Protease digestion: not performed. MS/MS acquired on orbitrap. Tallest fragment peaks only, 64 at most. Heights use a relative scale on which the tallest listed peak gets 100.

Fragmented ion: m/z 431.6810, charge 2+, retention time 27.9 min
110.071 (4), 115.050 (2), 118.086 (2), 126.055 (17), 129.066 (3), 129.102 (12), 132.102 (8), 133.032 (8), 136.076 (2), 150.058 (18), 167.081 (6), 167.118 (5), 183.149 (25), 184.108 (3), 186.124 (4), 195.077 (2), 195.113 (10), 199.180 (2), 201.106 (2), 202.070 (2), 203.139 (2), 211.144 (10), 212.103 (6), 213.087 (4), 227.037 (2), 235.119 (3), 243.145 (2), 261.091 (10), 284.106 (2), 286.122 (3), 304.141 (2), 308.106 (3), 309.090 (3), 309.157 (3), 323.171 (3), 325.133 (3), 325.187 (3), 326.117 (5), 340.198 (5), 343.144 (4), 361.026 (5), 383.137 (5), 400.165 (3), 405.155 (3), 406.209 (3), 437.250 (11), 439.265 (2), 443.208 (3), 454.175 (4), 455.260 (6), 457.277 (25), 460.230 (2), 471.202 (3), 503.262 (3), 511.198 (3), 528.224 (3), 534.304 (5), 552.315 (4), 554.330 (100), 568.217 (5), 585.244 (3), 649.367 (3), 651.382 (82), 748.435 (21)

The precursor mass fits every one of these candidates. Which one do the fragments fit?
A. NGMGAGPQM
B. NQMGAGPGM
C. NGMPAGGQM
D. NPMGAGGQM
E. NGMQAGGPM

Best fit: D
A count of matched b and y ions gives 2 for A, 1 for B, 5 for C, 7 for D and 1 for E.

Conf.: confident
Peak annotations:
150.058	y1
184.108	a2
195.077	b2-NH3
212.103	b2
261.091	y2-NH3
325.133	b3-H2O
326.117	b3-NH3
343.144	b3
383.137	b4-NH3
400.165	b4
443.208	a5
454.175	b5-NH3
471.202	b5
511.198	b6-NH3
528.224	b6
568.217	b7-NH3
585.244	b7